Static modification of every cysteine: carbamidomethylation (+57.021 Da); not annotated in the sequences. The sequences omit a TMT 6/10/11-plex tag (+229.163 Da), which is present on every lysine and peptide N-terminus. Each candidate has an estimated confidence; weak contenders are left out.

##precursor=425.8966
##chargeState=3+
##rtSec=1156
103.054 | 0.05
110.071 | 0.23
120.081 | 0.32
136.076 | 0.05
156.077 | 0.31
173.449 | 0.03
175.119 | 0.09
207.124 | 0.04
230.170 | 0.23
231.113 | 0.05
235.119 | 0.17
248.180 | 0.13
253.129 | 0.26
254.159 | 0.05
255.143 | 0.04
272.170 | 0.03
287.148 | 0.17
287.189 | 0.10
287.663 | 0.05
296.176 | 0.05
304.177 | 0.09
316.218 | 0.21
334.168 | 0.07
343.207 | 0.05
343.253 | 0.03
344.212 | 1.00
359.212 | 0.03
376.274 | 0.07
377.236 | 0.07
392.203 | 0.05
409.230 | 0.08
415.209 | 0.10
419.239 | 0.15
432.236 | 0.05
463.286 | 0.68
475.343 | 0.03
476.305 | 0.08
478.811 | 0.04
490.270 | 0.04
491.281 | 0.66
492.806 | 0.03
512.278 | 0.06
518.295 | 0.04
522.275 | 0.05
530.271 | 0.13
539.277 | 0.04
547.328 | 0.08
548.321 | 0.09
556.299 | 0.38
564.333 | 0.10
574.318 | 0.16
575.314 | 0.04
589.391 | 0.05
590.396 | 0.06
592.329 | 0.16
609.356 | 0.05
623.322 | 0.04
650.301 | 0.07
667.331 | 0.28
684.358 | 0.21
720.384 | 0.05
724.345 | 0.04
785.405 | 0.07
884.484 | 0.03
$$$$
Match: GGFTQFRPH
Probability correct: 99%
Formula: C56[13C]4H87N16[15N]O14; Calculated mass: 1274.6723 Da; Error: -3.4 ppm; Explained intensity: 73%; Precursor neutral mass: 1274.668 Da; Residues the ladder does not order: none
Matched peaks: [(110.071, "immonium H"), (120.081, "immonium F"), (156.077, "y1"), (230.170, "tag ion"), (235.119, "y2-H2O"), (253.129, "y2"), (254.159, "internal-RP"), (287.189, "b1"), (304.177, "internal-FR"), (316.218, "a2"), (334.168, "y5-NH3++"), (344.212, "b2"), (392.203, "y3-NH3"), (409.230, "y3"), (432.236, "internal-QFR"), (463.286, "a3"), (491.281, "b3"), (512.278, "b7++"), (539.277, "y4-NH3"), (556.299, "y4"), (564.333, "a4"), (574.318, "b4-H2O"), (592.329, "b4"), (667.331, "y5-NH3"), (684.358, "y5"), (720.384, "b5"), (785.405, "y6")]

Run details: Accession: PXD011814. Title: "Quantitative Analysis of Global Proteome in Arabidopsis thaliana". Sample organism: Arabidopsis thaliana. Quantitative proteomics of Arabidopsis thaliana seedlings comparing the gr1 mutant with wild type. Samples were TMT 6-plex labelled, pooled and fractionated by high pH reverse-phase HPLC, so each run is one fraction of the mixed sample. Proteolysis: trypsin. Precursors were fragmented using HCD; instrument: Q Exactive.